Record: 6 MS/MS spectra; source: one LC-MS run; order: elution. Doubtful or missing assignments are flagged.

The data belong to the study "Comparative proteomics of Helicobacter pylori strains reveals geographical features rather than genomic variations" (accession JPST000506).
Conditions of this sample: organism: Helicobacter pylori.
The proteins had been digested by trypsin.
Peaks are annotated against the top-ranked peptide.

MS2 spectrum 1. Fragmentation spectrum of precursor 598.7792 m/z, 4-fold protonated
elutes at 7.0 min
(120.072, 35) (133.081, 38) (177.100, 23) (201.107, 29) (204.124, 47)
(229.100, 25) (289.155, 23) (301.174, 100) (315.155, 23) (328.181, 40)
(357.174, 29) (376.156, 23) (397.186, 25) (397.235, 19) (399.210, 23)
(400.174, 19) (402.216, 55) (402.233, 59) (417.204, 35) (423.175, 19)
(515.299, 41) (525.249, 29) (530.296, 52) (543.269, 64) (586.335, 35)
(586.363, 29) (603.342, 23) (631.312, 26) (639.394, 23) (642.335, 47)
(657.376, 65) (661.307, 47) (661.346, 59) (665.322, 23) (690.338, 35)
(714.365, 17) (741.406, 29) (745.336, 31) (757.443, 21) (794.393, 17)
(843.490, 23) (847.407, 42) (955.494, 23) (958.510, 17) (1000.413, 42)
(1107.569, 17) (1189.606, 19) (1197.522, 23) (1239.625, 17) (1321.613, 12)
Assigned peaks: none
Candidates: not identified

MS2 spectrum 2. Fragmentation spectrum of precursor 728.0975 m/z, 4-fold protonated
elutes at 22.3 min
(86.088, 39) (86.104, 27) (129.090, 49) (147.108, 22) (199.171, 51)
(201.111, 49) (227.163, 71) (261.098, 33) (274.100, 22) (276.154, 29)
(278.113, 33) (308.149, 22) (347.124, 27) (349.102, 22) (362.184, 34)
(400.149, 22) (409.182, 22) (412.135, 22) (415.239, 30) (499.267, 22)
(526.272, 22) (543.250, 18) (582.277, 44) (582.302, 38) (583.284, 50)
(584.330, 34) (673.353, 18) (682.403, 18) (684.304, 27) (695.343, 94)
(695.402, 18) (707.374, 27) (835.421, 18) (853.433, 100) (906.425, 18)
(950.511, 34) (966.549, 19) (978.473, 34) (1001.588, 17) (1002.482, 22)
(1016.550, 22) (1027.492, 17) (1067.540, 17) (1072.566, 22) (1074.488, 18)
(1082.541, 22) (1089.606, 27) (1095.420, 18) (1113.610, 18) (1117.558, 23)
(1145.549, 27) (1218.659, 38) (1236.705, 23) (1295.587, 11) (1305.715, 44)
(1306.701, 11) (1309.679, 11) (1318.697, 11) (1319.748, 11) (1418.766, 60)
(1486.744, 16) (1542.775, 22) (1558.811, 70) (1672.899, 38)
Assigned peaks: none
Candidates: no peptide assigned

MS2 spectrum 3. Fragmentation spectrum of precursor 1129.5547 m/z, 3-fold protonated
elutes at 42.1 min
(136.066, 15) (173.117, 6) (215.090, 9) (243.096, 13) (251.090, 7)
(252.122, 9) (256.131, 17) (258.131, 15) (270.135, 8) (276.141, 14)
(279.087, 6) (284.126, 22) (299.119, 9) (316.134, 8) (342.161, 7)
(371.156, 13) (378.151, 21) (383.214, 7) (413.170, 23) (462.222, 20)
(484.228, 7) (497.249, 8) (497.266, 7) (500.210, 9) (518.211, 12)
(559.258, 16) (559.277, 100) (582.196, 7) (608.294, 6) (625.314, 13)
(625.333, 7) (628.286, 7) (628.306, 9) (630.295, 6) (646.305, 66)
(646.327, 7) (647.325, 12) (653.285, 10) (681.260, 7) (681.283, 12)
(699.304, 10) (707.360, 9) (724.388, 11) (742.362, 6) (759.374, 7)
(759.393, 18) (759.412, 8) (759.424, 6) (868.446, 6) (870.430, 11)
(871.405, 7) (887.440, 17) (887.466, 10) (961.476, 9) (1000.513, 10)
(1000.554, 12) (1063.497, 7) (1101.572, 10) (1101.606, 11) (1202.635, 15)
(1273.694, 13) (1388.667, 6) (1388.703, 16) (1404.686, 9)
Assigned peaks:
| m/z | ion |
|---|---|
| 462.222 | y3 +WEK |
| 559.277 | y4 +P |
| 646.327 | y5 +S |
| 759.412 | y6 +I |
| 887.466 | y7 +Q |
| 1000.554 | y8 +L |
| 1101.606 | y9 +T |
| 1202.635 | y10 +T |
| 1273.694 | y11 +A |
| 1388.703 | y12 +D |
| 699.304 | b6 |
| 628.306 | y5-H2O |
| 742.362 | y6-NH3 |
| 870.430 | y7-NH3 |
| 681.283 | b6-H2O |
| 1063.497 | b10-H2O |
| 1404.686 | b13-H2O |
| 256.131 | int. GTP |
| 500.210 | int. SPWE |
| 625.333 | int. PTALNQ |
Candidates:
1. VDYYGTPTALNQVGSVM(+15.99)SVDATTLQISPWEK	90%

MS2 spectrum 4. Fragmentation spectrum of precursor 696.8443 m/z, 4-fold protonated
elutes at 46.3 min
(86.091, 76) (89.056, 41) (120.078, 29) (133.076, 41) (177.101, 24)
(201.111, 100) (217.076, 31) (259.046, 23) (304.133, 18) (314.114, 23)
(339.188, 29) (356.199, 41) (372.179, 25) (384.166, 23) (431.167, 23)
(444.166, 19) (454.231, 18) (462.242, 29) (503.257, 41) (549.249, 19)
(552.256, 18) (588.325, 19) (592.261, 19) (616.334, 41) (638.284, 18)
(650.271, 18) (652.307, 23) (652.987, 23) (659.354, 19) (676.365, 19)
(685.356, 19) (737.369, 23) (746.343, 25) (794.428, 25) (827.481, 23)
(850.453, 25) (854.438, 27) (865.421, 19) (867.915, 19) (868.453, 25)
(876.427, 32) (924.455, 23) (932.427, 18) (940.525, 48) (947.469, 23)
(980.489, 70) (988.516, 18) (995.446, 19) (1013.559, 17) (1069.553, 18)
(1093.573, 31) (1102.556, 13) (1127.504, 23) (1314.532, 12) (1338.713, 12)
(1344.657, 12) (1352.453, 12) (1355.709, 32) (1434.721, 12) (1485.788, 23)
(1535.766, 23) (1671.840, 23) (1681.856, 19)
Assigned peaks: none
Candidates: no peptide assigned

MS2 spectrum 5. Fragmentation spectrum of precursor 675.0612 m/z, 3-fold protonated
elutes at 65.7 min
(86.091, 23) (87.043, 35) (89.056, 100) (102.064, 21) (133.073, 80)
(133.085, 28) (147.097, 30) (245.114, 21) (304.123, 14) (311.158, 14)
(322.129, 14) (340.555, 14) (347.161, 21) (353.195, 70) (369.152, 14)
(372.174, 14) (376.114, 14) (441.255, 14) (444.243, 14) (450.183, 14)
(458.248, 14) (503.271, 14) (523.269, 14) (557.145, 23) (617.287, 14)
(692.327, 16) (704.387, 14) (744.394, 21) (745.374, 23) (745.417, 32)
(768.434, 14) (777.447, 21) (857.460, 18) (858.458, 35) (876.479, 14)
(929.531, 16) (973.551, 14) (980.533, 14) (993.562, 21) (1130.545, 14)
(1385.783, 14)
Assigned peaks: none
Candidates: no confident match

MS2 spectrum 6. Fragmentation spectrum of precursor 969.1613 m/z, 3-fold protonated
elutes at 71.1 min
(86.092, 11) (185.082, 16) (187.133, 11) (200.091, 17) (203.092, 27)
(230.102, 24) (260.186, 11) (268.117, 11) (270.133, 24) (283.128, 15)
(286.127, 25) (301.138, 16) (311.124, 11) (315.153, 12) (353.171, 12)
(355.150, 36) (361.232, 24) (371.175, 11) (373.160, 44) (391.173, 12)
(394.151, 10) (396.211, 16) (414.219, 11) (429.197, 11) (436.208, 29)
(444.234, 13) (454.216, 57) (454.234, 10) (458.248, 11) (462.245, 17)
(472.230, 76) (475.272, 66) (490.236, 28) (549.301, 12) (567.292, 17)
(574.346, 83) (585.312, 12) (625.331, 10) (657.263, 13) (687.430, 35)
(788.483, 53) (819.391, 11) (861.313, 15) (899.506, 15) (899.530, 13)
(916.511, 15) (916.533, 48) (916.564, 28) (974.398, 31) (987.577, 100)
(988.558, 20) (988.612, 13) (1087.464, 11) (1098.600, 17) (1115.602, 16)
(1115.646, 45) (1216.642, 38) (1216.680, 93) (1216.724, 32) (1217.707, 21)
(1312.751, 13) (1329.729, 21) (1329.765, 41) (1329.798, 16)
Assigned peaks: none
Candidates: no confident match